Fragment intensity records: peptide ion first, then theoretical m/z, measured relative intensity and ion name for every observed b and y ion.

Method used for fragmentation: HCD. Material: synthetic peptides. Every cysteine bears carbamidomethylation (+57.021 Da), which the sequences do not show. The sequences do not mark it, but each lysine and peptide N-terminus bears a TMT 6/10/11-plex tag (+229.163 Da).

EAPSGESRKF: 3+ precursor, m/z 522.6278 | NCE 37
peak_mz 166.086; i 9; assignment y1 | peak_mz 340.226; i 6; assignment y3++ | peak_mz 359.213; i 26; assignment b1 |
peak_mz 383.742; i 100; assignment y4++ | peak_mz 430.250; i 50; assignment b2 | peak_mz 476.774; i 3; assignment y6++ |
peak_mz 522.270; i 99; assignment b8++ | peak_mz 523.344; i 43; assignment y2 | peak_mz 568.817; i 35; assignment y8++ |
peak_mz 604.335; i 60; assignment y9++ | peak_mz 614.335; i 16; assignment b4 | peak_mz 671.356; i 37; assignment b5 |
peak_mz 766.477; i 4; assignment y4 | peak_mz 800.399; i 57; assignment b6 | peak_mz 887.431; i 9; assignment b7 |
peak_mz 1039.573; i 3; assignment y7 | peak_mz 1136.626; i 7; assignment y8

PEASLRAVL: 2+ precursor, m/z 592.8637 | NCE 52
peak_mz 132.102; i 11; assignment y1 | peak_mz 231.170; i 27; assignment y2 | peak_mz 327.223; i 5; assignment b1 |
peak_mz 442.264; i 8; assignment b6++ | peak_mz 456.266; i 97; assignment b2 | peak_mz 458.309; i 15; assignment y4 |
peak_mz 527.303; i 75; assignment b3 | peak_mz 571.393; i 7; assignment y5 | peak_mz 614.335; i 100; assignment b4 |
peak_mz 658.425; i 3; assignment y6 | peak_mz 727.419; i 23; assignment b5 | peak_mz 729.462; i 13; assignment y7 |
peak_mz 858.504; i 3; assignment y8

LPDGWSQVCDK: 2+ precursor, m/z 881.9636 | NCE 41
peak_mz 343.254; i 95; assignment b1 | peak_mz 376.276; i 100; assignment y1 | peak_mz 440.307; i 3; assignment b2 |
peak_mz 491.303; i 19; assignment y2 | peak_mz 555.334; i 46; assignment b3 | peak_mz 612.355; i 13; assignment b4 |
peak_mz 651.333; i 44; assignment y3 | peak_mz 750.402; i 22; assignment y4 | peak_mz 798.435; i 6; assignment b5 |
peak_mz 878.460; i 8; assignment y5 | peak_mz 885.467; i 6; assignment b6 | peak_mz 965.492; i 15; assignment y6 |
peak_mz 1013.525; i 7; assignment b7 | peak_mz 1112.594; i 1; assignment b8 | peak_mz 1151.572; i 2; assignment y7 |
peak_mz 1208.593; i 9; assignment y8 | peak_mz 1323.620; i 2; assignment y9 | peak_mz 1387.651; i 1; assignment b10 |
peak_mz 1420.673; i 7; assignment y10